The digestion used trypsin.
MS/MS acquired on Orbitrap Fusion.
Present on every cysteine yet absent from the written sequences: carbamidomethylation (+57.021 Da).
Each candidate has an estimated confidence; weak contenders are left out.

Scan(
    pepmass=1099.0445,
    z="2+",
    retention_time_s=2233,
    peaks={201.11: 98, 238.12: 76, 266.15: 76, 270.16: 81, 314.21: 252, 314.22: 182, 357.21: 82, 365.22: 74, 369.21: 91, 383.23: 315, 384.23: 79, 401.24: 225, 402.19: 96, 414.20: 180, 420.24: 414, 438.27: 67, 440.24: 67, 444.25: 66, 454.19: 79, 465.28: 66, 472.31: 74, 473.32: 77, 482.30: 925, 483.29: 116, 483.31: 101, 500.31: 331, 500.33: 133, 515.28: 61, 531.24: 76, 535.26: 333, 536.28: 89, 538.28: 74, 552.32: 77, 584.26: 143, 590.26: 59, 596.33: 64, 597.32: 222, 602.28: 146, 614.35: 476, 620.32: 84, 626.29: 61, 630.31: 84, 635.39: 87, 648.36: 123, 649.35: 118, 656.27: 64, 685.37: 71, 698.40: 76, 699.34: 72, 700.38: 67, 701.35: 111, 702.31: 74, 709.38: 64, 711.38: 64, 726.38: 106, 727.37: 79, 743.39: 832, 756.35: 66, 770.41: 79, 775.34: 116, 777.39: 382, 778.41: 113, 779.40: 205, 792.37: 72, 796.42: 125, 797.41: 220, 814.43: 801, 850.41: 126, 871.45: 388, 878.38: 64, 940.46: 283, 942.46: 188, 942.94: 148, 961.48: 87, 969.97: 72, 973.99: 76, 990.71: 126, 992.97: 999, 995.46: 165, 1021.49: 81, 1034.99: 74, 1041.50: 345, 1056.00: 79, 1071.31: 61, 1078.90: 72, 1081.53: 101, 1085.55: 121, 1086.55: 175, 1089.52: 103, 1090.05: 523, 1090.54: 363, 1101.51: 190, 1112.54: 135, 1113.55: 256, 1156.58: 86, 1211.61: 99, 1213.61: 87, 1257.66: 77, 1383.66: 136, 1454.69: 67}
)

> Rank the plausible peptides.
VITSVNEAGDVATYELDSSVK (confident, 99%)

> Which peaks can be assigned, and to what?
y_19 2+ 992.97; b_5-H2O 482.30; b_7 743.39; b_8 814.43; parent-H2O 2+ 1090.05; b_6 614.35; y_4 420.24; b_9 871.45; y_7 777.39; parent-NH3 2+ 1090.54; y_9 1041.50; y_5 535.26; b_5 500.31; b_4-H2O 383.23; y_8 940.46; b_3 314.21; b_4 401.24; b_6-NH3 597.32; b_8-NH3 797.41; int(VNEA) 414.20; y_13 1383.66; y_10 1112.54; b_8-H2O 796.42; y_6 648.36; b_11 1085.55; y_11 1211.61; int(TSVN) 402.19; b_12 1156.58; a_5 472.31; y_15 2+ 792.37; y_14 1454.69; b_6-H2O 596.33